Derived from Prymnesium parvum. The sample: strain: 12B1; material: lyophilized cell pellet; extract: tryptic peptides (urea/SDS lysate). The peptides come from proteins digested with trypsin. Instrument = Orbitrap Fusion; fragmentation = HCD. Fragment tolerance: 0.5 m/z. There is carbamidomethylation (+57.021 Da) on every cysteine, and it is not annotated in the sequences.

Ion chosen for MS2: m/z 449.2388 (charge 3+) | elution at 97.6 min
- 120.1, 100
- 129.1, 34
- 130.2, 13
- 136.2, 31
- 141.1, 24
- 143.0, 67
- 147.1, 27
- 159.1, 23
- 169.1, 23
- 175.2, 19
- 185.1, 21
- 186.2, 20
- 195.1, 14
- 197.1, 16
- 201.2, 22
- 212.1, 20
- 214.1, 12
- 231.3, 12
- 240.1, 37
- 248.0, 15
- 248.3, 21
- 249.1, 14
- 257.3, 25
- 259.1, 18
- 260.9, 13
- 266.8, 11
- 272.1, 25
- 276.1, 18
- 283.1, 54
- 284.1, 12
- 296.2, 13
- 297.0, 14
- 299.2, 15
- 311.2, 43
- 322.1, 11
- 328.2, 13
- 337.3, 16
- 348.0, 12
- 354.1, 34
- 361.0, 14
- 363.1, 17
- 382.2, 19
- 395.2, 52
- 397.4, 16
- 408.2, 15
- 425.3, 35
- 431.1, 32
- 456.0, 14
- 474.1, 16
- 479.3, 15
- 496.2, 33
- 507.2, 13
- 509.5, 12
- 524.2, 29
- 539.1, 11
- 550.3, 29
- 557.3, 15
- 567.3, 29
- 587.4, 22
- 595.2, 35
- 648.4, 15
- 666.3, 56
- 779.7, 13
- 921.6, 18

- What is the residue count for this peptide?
  14 amino acid residues.

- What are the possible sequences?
  AANPAAALAAEFTK
Certainty: 99%

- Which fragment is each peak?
  147.1 = y1 +K, 248.0 = y2 +T, 395.2 = y3 +F, 524.2 = y4 +E, 595.2 = y5 +A, 666.3 = y6 +A, 921.6 = y9 +AAL, 143.0 = b2 +AA, 354.1 = b4 +NP, 425.3 = b5 +A, 496.2 = b6 +A, 567.3 = b7 +A, 129.1 = y1-H2O, 507.2 = y4-NH3, 240.1 = b3-NH3, 408.2 = b5-NH3, 550.3 = b12^2+ or b7-NH3, 120.1 = imm F